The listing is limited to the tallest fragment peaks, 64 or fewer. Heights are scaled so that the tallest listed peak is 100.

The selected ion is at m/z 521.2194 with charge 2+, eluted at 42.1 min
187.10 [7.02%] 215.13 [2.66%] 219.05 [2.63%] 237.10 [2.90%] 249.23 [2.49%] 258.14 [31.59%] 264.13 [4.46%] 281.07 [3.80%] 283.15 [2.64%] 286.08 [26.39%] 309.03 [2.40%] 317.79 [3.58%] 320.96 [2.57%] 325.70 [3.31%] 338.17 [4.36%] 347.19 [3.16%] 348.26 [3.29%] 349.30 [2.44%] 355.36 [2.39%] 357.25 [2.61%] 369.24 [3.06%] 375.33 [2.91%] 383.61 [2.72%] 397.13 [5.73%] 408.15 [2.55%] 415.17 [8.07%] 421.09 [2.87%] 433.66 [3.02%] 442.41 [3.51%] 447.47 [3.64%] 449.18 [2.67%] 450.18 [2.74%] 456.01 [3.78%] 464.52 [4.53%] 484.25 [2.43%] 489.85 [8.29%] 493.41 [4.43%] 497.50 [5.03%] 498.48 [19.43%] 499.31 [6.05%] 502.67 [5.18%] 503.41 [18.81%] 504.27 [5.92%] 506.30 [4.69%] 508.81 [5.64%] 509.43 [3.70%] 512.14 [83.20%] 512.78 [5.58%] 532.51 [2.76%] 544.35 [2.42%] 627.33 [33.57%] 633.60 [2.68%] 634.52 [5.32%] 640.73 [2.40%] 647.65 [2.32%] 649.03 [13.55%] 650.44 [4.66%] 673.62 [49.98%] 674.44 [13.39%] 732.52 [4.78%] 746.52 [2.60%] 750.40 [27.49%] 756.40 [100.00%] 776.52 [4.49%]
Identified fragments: y2 = 338.17; y3 = 498.48; y4 = 627.33; y5 = 756.40; b2 = 286.08; b3 = 415.17; b4 = 544.35; a2 = 258.14; parent-H2O^2 = 512.14; y3 isotope = 499.31
Possible identities:
1) (+57.02)-DLEEC(+57.02)YR (25%)

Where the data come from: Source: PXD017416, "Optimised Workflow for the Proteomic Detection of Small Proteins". Sample organism: Bacillus subtilis subsp. subtilis str. 168. Sample details: strain: 168 trp+; material: cells; extract: trypsin digest; method: LTQ Orbitrap Elite, CID. Cleavage enzyme: trypsin. How were the ions fragmented? By CID. Low-resolution MS/MS; allow 0.5 m/z on fragment masses.